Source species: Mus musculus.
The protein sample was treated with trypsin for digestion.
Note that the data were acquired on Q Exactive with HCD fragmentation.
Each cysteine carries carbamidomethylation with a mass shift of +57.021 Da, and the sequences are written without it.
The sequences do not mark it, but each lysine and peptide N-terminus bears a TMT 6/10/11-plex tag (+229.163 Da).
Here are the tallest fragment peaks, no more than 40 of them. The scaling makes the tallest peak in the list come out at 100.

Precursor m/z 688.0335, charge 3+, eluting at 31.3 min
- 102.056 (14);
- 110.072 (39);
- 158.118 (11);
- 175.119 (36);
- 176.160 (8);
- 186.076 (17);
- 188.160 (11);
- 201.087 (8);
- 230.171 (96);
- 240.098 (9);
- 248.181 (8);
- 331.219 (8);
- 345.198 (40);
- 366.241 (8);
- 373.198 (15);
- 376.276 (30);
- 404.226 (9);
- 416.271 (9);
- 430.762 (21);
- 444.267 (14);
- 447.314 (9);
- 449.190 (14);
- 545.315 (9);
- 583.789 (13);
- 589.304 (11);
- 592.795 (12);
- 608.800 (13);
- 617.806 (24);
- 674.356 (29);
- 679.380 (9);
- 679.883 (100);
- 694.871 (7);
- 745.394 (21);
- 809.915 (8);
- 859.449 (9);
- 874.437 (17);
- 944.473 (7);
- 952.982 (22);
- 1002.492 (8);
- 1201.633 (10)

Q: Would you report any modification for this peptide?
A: Negative.

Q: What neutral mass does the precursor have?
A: M = (m/z − 1.00728) × 3 = 2061.079 Da.

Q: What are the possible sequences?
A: DVTEAEQAEEQAKR, probability 0.99

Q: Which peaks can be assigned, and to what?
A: 230.171 is tag ion | 345.198 is b1 | 175.119 is y1 | 674.356 is b4 | 745.394 is b5 | 430.762 is y5++ | 874.437 is b6 | 102.056 is imm(E) | 444.267 is b2 | 545.315 is b3 | 416.271 is a2 | 859.449 is y13++ | 366.241 is y4++ | 1002.492 is b7 | 809.915 is y12++ | 694.871 is y10++

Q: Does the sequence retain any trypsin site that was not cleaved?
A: 1, after K13.

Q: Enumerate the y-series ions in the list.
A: y1, y4, y5, y10, y12 and y13.

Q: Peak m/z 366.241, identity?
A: Assignment for m/z 366.241: y4++, i.e. the last 4 residues (QAKR), charge 2+.

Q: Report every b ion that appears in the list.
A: b1, b2, b3, b4, b5, b6 and b7.